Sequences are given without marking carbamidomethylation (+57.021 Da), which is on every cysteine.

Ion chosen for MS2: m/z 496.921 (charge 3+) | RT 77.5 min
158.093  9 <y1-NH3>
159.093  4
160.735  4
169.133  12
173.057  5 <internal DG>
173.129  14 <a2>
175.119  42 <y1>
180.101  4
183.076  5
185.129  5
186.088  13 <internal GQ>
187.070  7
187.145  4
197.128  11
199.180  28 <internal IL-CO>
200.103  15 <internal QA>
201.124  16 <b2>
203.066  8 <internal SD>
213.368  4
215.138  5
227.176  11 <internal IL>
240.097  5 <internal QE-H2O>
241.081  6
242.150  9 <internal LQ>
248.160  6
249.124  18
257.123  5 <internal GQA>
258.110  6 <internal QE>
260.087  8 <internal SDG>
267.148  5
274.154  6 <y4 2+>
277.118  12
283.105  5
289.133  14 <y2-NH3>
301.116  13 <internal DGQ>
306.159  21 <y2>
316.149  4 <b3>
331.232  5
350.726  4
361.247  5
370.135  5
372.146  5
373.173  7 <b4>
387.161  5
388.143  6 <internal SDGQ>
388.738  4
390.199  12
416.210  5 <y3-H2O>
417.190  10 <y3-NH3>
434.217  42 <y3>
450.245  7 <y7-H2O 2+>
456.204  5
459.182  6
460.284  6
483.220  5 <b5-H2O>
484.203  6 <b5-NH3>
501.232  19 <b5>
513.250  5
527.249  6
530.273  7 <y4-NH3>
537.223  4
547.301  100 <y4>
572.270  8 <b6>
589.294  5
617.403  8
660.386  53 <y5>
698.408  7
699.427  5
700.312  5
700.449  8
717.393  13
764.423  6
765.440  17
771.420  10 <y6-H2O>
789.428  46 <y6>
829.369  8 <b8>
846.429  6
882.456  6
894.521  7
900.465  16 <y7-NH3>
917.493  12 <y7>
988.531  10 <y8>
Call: LSDGQAQEILQMR
Conf.: confident, 99%
Calculated monoisotopic mass: 1487.7402 Da
Matched intensity: 68%
Precursor neutral mass: 1487.741 Da

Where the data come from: The biological material was derived from Cupriavidus metallidurans CH34. Recorded for this sample: medium: Tris-buffered mineral salt medium with sodium gluconate. Digested with trypsin. The fragmentation method was HCD, and the measurements were made on Orbitrap Exploris 480.